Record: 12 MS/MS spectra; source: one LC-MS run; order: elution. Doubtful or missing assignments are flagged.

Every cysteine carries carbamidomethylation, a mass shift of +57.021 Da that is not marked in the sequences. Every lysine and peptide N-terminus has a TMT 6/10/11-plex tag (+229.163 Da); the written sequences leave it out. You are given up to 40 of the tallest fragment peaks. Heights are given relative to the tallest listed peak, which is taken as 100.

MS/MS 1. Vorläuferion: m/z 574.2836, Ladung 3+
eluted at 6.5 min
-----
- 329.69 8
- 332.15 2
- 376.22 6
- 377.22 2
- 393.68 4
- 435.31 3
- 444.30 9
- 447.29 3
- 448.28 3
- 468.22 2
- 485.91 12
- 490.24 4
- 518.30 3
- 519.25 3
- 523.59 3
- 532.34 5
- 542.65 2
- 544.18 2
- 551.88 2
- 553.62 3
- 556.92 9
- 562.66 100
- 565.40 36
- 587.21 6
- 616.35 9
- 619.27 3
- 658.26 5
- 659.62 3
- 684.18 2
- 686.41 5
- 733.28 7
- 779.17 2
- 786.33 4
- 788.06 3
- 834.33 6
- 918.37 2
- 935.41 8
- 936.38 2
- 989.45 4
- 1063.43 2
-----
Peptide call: unknown

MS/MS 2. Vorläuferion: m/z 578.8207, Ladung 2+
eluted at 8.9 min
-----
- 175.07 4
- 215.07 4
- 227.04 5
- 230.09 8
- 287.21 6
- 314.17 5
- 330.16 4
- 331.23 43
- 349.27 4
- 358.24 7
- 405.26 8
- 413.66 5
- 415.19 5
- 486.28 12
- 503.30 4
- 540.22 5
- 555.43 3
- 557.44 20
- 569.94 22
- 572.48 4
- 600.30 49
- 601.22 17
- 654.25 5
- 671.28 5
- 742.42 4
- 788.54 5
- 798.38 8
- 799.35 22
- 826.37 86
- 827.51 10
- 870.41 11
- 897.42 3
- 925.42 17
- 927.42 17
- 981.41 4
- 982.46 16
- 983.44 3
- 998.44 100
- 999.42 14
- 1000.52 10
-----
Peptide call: unassigned

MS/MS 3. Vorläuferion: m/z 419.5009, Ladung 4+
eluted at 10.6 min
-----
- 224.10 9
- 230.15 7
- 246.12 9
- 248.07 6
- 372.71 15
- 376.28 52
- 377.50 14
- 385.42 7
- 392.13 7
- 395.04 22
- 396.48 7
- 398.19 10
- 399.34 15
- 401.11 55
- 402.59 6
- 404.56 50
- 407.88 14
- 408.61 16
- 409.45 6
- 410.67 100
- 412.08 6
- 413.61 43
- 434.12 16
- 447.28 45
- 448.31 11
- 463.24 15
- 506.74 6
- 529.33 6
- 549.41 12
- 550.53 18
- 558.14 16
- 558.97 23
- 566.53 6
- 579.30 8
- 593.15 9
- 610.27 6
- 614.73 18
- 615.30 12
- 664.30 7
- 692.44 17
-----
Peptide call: no peptide assigned

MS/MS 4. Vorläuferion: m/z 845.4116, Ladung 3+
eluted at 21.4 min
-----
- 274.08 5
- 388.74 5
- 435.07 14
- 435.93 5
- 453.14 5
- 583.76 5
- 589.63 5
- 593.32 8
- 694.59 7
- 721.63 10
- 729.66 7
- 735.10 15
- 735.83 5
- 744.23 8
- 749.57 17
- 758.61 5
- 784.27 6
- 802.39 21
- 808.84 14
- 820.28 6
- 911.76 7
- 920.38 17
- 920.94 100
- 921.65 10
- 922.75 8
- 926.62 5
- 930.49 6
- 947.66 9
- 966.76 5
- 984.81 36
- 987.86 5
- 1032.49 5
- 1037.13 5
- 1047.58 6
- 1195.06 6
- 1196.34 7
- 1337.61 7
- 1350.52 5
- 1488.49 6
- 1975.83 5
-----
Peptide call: unassigned

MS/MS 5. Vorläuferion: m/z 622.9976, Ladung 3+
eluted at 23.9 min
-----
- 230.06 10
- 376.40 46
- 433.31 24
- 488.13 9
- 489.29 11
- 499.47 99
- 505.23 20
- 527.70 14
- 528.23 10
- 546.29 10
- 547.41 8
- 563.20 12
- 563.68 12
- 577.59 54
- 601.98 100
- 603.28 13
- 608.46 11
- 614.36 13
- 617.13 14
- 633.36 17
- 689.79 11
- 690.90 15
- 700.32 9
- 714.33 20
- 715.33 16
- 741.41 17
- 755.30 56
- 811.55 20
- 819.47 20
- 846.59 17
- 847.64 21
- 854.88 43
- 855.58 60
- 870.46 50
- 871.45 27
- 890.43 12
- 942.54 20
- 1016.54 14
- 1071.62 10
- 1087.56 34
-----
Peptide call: unassigned

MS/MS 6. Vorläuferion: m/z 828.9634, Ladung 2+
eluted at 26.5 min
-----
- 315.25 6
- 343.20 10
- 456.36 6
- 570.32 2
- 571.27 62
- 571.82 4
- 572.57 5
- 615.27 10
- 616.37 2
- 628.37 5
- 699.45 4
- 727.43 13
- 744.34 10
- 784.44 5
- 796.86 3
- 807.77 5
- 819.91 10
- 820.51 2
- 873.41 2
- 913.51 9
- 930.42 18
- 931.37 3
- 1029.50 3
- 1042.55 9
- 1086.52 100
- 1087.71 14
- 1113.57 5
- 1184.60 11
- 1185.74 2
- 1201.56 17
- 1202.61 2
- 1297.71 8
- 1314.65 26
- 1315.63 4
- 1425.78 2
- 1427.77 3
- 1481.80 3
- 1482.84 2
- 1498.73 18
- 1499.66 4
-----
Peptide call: LLDVMERPLDAR
Certainty: 35%
Competing matches: something unlisted [65%]
Labelled peaks: a1 = 315.25, b1 = 343.20, b2 = 456.36, y5 or b3 = 571.27, y6 = 727.43, b5-NH3 = 784.44, precursor-H2O(2+) = 819.91, b6 = 930.42, b6 iso1 = 931.37, y9 = 1086.52, y9 iso1 = 1087.71, y10-NH3 = 1184.60, y10-NH3 iso1 = 1185.74, y10 = 1201.56, y10 iso1 = 1202.61, y11-NH3 = 1297.71, y11 = 1314.65, y11 iso1 = 1315.63

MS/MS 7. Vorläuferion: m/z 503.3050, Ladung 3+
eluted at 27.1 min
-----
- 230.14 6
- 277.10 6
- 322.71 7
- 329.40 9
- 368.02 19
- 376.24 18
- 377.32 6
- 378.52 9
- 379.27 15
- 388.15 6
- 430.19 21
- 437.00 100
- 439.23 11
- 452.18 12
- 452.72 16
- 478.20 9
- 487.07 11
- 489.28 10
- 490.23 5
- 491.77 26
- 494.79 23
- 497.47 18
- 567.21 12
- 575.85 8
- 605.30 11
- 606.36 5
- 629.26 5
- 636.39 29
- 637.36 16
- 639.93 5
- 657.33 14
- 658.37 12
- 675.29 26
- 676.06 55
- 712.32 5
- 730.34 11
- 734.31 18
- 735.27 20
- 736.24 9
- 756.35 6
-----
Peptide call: unassigned

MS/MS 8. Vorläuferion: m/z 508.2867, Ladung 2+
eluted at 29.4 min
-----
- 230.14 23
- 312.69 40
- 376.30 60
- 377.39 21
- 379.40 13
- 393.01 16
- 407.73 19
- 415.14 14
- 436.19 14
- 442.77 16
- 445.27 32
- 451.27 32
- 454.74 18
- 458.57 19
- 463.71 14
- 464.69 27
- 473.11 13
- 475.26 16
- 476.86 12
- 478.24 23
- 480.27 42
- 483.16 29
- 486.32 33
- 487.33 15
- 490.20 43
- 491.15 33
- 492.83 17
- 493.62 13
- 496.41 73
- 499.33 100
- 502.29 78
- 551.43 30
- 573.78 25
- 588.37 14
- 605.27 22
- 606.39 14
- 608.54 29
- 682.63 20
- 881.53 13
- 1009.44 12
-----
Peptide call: unassigned

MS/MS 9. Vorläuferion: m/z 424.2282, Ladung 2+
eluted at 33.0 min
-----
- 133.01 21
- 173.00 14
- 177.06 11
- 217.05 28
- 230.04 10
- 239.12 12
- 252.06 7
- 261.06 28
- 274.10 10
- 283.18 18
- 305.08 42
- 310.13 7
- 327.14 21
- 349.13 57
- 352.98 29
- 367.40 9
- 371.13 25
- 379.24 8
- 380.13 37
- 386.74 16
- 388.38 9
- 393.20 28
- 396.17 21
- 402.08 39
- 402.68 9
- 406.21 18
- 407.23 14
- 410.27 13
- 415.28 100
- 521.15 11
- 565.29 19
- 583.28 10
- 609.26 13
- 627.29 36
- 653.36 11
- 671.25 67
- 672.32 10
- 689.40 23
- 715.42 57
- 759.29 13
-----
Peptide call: unidentified

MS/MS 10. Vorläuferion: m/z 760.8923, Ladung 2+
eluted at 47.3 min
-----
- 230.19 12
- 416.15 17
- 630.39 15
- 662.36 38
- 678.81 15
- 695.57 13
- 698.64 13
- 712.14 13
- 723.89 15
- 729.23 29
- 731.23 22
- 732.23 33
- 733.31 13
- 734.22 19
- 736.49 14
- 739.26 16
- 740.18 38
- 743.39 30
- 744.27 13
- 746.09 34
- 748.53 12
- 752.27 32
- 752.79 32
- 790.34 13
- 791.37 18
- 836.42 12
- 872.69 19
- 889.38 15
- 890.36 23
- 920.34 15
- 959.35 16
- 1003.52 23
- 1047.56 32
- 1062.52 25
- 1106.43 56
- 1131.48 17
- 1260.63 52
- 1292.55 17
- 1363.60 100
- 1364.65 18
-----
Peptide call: WWESALQESR
Certainty: 40%
Competing matches: something unlisted [60%]
Labelled peaks: b1 = 416.15, b3 = 731.23, precursor-H2O(2+) = 752.27, precursor-NH3(2+) = 752.79, y7 = 790.34, b5 = 889.38

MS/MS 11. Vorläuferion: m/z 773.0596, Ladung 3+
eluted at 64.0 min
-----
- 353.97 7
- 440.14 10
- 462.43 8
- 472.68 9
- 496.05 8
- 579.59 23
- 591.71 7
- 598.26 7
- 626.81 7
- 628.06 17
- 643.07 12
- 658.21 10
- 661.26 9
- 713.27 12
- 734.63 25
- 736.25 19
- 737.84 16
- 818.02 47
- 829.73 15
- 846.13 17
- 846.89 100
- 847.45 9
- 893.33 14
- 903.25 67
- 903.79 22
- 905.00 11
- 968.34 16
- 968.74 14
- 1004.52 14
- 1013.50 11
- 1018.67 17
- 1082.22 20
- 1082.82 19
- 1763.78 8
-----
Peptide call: none found

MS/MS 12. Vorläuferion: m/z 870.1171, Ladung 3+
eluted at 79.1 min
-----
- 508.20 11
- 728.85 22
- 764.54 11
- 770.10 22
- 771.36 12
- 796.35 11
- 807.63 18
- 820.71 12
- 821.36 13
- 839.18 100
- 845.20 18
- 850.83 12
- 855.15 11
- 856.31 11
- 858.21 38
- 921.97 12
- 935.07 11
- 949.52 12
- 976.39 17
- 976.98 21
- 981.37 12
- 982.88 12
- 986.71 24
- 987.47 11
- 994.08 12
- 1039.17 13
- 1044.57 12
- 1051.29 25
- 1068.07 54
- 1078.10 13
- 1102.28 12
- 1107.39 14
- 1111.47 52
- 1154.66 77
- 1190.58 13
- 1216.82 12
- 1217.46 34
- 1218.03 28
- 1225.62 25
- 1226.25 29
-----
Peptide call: APGSDKWQQISWEEAFDR
Certainty: 85%
Competing matches: something unlisted [15%]
Mods: only the fixed ones | Organism: Escherichia coli
Labelled peaks: y4 = 508.20, b9(2+) = 728.85, b12(2+) = 921.97, y13(2+) = 976.98, b13(2+) = 986.71, b14(2+) = 1051.29, y17(2+) = 1154.66, b17(2+) = 1217.46

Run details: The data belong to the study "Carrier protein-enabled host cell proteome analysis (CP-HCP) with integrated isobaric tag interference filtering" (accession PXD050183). Derived from Escherichia coli. Recorded for this sample: strain: DH5-alpha; material: cell lysate digest; medium: LB broth. Digestion enzyme: trypsin. How were the spectra acquired? On Orbitrap Fusion, using CID. Fragment masses are of low resolution, good to about 0.5 m/z.